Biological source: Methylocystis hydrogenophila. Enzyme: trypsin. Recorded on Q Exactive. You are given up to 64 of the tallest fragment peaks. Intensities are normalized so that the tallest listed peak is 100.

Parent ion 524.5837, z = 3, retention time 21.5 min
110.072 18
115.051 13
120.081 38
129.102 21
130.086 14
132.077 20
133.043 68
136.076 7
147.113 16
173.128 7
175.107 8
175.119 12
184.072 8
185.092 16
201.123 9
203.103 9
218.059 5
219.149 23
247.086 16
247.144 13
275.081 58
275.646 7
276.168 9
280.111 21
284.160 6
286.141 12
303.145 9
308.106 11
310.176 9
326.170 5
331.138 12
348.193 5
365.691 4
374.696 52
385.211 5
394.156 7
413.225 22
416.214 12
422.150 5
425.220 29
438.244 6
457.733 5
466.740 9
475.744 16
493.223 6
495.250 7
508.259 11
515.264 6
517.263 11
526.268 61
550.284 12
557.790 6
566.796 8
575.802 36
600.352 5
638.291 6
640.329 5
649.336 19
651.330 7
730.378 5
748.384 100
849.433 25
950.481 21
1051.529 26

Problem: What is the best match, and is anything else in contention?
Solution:
#1 GGC(+57.02)FVTTTPTHHTR | 0.99

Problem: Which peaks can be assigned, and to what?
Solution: 110.072 -> immonium H, 115.051 -> b2, 120.081 -> immonium F, 133.043 -> immonium C(cam), 173.128 -> internal VT-28, 175.107 -> internal TT-28, 175.119 -> y1, 185.092 -> internal TT-18, 201.123 -> internal VT, 203.103 -> internal TT, 218.059 -> internal GC(+57.02), 219.149 -> internal FV-28, 247.086 -> a3, 247.144 -> internal FV, 275.081 -> b3, 275.646 -> y4(2+), 276.168 -> y2, 280.111 -> internal C(+57.02)F-28, 308.106 -> internal C(+57.02)F, 326.170 -> y5(2+), 348.193 -> internal FVT, 365.691 -> y6-18(2+), 374.696 -> y6(2+), 394.156 -> a4, 413.225 -> y3, 416.214 -> y7-18(2+), 422.150 -> b4, 425.220 -> y7(2+), 466.740 -> y8-18(2+), 475.744 -> y8(2+), 517.263 -> y9-18(2+), 526.268 -> y9(2+), 550.284 -> y4, 566.796 -> y10-18(2+), 575.802 -> y10(2+), 640.329 -> y11-18(2+), 649.336 -> y11(2+), 651.330 -> y5, 730.378 -> y6-18, 748.384 -> y6, 849.433 -> y7, 950.481 -> y8, 1051.529 -> y9

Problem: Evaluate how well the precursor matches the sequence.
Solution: The calculated value is m/z 524.5843, and the resulting error is -1.1 ppm.

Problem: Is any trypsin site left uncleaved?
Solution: No missed sites.

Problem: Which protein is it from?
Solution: Uncharacterized protein (EHO51_00880, A0A3G8M0I6, Methylocystis rosea), residues 57 to 70.